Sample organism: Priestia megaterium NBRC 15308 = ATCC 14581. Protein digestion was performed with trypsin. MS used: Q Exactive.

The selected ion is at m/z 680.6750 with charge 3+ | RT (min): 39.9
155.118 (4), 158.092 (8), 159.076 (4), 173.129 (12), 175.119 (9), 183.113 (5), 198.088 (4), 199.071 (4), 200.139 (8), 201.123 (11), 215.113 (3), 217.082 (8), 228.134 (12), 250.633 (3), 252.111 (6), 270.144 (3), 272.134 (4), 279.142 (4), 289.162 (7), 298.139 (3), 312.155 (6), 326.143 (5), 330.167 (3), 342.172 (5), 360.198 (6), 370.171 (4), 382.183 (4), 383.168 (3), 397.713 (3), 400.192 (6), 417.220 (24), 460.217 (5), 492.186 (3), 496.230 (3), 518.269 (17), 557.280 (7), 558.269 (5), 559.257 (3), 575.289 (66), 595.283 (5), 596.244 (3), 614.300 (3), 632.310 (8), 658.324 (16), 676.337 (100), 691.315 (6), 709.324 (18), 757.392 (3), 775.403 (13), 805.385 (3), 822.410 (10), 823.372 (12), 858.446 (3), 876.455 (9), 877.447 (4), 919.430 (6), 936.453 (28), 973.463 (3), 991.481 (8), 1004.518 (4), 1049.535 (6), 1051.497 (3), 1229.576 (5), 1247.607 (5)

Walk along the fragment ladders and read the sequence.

For the precursor at m/z 680.6750 in charge state 3+, the neutral mass is 2039.003 Da.

The y-ion series, read from the C-terminus, with a start of 19.018 (water plus a proton):
y1 175.119: +156.101 = R
y? 289.162: +114.043 = a gap consistent with N, or G + G
y? 360.198: +71.036 = A
y? 417.220: +57.022 = G
y? 518.269: +101.049 = T
y? 575.289: +57.020 = G
y? 676.337: +101.048 = T
y? 775.403: +99.066 = V
y? 876.455: +101.052 = T
y? 991.481: +115.026 = D
Gap between the last y ion and the whole peptide (MH+): 1048.53 = a stretch that the mass alone does not identify

b ladder, read from the N-terminal end, beginning with a proton (1.007):
b2 201.123: +200.116 = possibly L/I + S, or T + V
b? 595.283: +394.160 = a stretch that the mass alone does not identify
b? 709.324: +114.041 = N
b? 822.410: +113.086 = L/I
b? 936.453: +114.043 = N
b? 1049.535: +113.082 = L/I

That gives <200.116><394.160>NLNLDTVTGTGA<114.043>R; these steps do not settle the rest. Read L as L or I.

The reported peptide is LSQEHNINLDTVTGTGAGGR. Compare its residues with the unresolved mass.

200.116 Da is LS, whose residues add up to 200.116.
394.160 Da is QEH, whose residues add up to 394.160.
114.043 Da is GG, whose residues add up to 114.043.
Total: 2039.003 Da calculated, 2039.003 Da from the precursor.

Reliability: 99%
Ion assignments:
ion	m/z
y1	175.119
y3	289.162
y4	360.198
y5	417.220
y6	518.269
y7	575.289
y8	676.337
y9	775.403
y10	876.455
y11	991.481
b2	201.123
b5	595.283
b6	709.324
b7	822.410
b8	936.453
b9	1049.535
y1-NH3	158.092
y2-NH3	215.113
y3-NH3	272.134
y5-NH3	400.192
y6-H2O++	250.633
y7-H2O	557.280
y7-H2O++	279.142
y8-H2O	658.324
y9-H2O	757.392
y10-H2O	858.446
y11-H2O	973.463
b2-H2O	183.113
b3-NH3	312.155
b6-H2O	691.315
b7-NH3	805.385
b8-NH3	919.430
b8-NH3++	460.217
b11-H2O	1247.607
a2	173.129
internal TG	159.076
internal DT-H2O	199.071
internal NI-CO	200.139
internal DT	217.082
internal NI	228.134
internal HN	252.111
internal LDT	330.167